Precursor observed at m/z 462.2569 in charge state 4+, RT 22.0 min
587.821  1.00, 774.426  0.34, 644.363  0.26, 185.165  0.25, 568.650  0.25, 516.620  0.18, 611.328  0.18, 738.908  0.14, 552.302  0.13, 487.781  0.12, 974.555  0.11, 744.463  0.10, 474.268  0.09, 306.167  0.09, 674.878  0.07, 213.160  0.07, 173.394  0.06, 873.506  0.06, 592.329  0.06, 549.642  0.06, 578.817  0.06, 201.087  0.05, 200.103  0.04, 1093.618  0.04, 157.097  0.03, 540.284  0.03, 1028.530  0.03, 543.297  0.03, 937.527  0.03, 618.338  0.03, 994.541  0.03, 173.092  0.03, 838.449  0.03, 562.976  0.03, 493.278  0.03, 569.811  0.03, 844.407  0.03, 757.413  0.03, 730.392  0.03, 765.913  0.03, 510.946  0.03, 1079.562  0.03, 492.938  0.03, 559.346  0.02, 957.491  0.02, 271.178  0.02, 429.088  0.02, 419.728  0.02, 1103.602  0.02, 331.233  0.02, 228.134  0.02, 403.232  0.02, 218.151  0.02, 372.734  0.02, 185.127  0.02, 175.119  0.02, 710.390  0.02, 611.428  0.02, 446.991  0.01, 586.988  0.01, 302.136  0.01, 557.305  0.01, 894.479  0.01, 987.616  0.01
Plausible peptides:
- AAGVAQLRPGNTVHAVER (confidence 99%)
Formula: C78H132N28O24
Theoretical neutral mass: 1844.9969 Da
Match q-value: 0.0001
Measured neutral mass: 1844.998 Da
Annotation: 774.426 [y14^2] | 568.650 [y16^3] | 516.620 [y14^3] | 611.328 [y5] | 738.908 [y13^2] | 474.268 [y4] | 306.167 [y5^2] | 674.878 [y12^2] | 592.329 [y17^3] | 549.642 [y15^3] | 200.103 [b3] | 540.284 [y10^2] | 730.392 [y13-NH3^2] | 765.913 [y14-NH3^2] | 1079.562 [y10] | 492.938 [y13^3] | 228.134 [int AGV] | 403.232 [y3] | 175.119 [y1] | 710.390 [y6]
Apparently also in the isolation window: VIAETEGKVELAK (3+), giving 213.160 [b2] | 218.151 [y2] | 331.233 [y3] | 559.346 [y5] | 744.463 [y7] | 873.506 [y8] | 974.555 [y9] | 1103.602 [y10]

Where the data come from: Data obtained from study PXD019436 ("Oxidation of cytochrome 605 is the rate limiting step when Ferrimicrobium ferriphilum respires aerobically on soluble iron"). This sample is of Ferrimicrobium acidiphilum DSM 19497 origin. The sample was digested using trypsin. Note that the data were acquired on Orbitrap Fusion with HCD fragmentation.